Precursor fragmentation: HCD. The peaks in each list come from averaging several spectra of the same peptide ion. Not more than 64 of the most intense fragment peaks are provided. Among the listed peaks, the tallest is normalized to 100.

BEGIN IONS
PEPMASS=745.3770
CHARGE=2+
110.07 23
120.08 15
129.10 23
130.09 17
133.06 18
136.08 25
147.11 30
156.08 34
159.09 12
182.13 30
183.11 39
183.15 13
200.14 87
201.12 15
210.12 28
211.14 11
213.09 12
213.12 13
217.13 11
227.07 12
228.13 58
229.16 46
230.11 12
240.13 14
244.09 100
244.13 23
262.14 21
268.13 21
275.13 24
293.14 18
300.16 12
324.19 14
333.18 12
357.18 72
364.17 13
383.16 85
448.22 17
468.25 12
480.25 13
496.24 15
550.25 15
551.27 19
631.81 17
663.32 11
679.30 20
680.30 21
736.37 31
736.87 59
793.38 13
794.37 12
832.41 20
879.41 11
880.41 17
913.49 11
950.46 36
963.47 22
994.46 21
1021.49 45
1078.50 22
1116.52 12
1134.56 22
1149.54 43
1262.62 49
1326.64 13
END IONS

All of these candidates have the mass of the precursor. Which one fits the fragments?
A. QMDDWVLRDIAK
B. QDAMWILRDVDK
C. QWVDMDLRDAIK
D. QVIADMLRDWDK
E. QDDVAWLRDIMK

QVIADMLRDWDK, option D. b and y ions with a match: 1 for A, 3 for B, 1 for C, 9 for D and 3 for E.

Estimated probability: 0.99
Fragment ions:
m/z 129.10: y1-H2O
m/z 130.09: y1-NH3
m/z 147.11: y1
m/z 159.09: imm W
m/z 200.14: a2
m/z 210.12: b2-H2O
m/z 228.13: b2
m/z 244.13: y2-H2O
m/z 262.14: y2
m/z 300.16: internal IAD
m/z 324.19: b3-NH3
m/z 448.22: y3
m/z 631.81: y10^2
m/z 663.32: b11-H2O^2
m/z 736.37: prec-H2O^2
m/z 736.87: prec-NH3^2
m/z 963.47: y7
m/z 1078.50: y8
m/z 1149.54: y9
m/z 1262.62: y10